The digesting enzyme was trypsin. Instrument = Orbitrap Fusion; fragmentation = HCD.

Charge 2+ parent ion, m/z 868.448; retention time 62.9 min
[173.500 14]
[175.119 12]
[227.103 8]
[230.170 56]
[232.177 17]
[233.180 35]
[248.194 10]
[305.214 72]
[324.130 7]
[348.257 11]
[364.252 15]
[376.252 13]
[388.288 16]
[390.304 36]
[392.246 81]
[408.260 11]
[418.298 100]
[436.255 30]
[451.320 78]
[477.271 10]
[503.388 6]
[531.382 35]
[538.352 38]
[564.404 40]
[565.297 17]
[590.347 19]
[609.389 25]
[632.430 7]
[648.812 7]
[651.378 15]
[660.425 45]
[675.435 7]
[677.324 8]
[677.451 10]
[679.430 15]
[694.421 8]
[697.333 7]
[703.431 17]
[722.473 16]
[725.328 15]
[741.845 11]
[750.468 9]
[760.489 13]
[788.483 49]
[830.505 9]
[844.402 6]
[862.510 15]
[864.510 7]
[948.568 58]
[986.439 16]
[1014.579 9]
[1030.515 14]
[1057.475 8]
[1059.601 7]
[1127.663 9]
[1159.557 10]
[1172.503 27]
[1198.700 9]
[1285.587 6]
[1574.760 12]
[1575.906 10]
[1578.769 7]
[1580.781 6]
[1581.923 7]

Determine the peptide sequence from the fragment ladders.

Precursor m/z 868.448, charge 2+, neutral mass 1734.881 Da.

Stepping through the y ions from the C-terminus, beginning from water plus a proton (19.018):
y1 451.320: +432.302 = K(+304.21)
y2 564.404: +113.084 = L/I
y3 679.430: +115.026 = D
y4 750.468: +71.038 = A
y5 864.510: +114.042 = N
Step from the final y ion to the whole peptide (MH+): 871.38 = residues left unassigned

The b ladder begins at 1.007 (a proton) and is read from the N-terminus:
b1 436.255: +435.248 = M with the terminal +304.21
b2 565.297: +129.042 = E
b3 725.328: +160.031 = C(+57.02)
b5 986.439: +261.111 = a gap (could be F + N, in either order)
b6 1057.475: +71.036 = A
b7 1172.503: +115.028 = D
b8 1285.587: +113.084 = L/I
Last b ion to whole peptide (MH+, less water): 432.29 = K(+304.21)

Joining the ladders at b 725.328 and y 864.510: 147.06 = F

The peptide comes out as (tmtpro)-MEC(cam)FNADLK(tmtpro), calculated mass 1734.893 Da. Note that the steps do not separate L from I.

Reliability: good
Ion assignments:
* 451.320 = y1
* 305.214 = tag ion
* 564.404 = y2
* 436.255 = b1
* 1172.503 = b7
* 565.297 = b2
* 986.439 = b5
* 679.430 = y3
* 725.328 = b3
* 408.260 = a1
* 750.468 = y4
* 1057.475 = b6
* 697.333 = a3
* 864.510 = y5
* 1285.587 = b8